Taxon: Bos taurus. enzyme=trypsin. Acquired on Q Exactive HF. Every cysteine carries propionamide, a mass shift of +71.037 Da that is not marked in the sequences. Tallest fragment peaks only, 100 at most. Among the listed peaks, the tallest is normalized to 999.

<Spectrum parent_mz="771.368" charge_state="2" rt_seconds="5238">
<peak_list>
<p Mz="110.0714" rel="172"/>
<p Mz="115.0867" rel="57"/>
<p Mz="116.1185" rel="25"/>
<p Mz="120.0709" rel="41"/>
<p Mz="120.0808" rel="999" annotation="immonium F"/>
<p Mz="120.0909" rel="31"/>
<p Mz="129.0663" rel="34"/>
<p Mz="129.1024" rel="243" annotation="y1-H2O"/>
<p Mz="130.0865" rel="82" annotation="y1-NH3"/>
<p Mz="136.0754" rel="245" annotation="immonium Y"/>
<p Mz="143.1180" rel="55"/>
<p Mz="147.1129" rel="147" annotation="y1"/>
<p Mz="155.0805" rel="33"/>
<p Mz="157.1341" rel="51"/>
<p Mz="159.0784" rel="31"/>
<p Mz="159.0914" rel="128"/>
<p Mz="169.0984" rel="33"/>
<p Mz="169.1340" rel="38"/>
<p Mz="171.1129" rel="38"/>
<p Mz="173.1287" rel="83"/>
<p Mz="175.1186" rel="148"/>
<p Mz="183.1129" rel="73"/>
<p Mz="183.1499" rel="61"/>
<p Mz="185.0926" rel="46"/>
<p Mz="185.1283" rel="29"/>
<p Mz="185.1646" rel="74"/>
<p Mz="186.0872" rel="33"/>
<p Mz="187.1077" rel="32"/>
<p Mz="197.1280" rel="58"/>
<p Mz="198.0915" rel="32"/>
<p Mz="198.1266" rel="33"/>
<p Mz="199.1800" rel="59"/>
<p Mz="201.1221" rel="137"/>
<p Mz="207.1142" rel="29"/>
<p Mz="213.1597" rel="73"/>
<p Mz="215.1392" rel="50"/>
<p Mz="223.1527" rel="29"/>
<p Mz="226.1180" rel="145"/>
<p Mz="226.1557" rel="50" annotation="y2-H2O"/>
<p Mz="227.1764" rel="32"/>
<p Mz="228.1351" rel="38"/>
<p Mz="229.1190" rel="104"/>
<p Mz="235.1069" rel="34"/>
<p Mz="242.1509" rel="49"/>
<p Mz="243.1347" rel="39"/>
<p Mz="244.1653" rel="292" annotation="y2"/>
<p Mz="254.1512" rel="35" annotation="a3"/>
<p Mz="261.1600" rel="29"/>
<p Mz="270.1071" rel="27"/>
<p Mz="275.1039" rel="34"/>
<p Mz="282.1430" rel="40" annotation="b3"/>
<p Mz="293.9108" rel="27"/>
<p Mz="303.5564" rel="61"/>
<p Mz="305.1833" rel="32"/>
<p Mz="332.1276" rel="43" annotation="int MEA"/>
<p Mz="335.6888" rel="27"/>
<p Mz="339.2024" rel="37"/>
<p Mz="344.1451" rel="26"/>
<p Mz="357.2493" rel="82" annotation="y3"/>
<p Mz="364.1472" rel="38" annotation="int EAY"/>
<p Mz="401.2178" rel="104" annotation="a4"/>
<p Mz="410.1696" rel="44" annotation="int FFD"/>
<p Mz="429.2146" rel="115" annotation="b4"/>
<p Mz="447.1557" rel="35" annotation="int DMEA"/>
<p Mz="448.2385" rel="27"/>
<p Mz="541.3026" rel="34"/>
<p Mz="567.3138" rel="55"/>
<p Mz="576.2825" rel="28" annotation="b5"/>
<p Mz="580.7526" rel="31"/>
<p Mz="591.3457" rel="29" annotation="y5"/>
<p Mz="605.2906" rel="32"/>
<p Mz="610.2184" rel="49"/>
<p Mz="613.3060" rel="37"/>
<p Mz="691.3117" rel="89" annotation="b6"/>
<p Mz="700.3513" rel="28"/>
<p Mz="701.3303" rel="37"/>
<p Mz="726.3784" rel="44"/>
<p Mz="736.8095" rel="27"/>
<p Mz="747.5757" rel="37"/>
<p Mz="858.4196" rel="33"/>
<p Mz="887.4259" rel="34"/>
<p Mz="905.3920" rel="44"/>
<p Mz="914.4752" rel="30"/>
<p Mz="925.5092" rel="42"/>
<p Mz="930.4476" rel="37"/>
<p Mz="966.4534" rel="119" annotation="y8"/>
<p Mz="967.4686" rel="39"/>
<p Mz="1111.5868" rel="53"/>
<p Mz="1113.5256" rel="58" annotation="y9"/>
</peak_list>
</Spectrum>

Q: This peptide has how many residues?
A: 13 residues.

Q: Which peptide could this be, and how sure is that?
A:
#1 (-17.03)-QGLFFDMEAYLPK (99%)

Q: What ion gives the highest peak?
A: You are looking at immonium F at m/z 120.0808, which corresponds to the immonium ion of phenylalanine.